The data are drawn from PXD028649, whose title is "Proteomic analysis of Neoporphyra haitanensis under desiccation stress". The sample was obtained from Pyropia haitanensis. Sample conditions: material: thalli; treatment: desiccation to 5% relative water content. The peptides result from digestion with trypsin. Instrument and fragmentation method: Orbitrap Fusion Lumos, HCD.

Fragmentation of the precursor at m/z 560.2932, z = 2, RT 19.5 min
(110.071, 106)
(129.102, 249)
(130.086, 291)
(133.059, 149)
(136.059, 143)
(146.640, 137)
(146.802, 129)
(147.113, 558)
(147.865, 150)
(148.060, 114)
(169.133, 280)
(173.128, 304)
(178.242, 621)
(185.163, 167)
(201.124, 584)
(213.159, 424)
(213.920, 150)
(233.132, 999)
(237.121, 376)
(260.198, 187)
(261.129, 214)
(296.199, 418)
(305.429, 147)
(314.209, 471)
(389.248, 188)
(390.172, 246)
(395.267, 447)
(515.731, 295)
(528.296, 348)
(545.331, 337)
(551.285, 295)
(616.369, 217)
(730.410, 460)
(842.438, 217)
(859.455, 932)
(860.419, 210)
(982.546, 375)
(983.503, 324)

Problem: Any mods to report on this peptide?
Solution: Yes, specifically oxidation on M1.

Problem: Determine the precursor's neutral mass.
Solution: 1118.572 Da, from (m/z − 1.00728) × 2.

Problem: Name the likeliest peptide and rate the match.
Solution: M(ox)LENAGVELK
Reliability: almost certain, 99%

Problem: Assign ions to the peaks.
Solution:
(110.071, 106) ?
(129.102, 249) y1-H2O
(130.086, 291) y1-NH3
(133.059, 149) ?
(136.059, 143) ?
(146.640, 137) ?
(146.802, 129) ?
(147.113, 558) y1
(147.865, 150) ?
(148.060, 114) ?
(169.133, 280) ?
(173.128, 304) ?
(178.242, 621) ?
(185.163, 167) ?
(201.124, 584) ?
(213.159, 424) ?
(213.920, 150) ?
(233.132, 999) a2
(237.121, 376) ?
(260.198, 187) y2
(261.129, 214) b2
(296.199, 418) ?
(305.429, 147) ?
(314.209, 471) ?
(389.248, 188) ?
(390.172, 246) b3
(395.267, 447) ?
(515.731, 295) ?
(528.296, 348) parent-CH4SO^2
(545.331, 337) y5
(551.285, 295) parent-H2O^2
(616.369, 217) y6
(730.410, 460) y7
(842.438, 217) ?
(859.455, 932) y8
(860.419, 210) ?
(982.546, 375) ?
(983.503, 324) ?

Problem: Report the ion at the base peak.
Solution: The ion a2 accounts for m/z 233.132: the first 2 residues (ML), charge 1+, minus CO.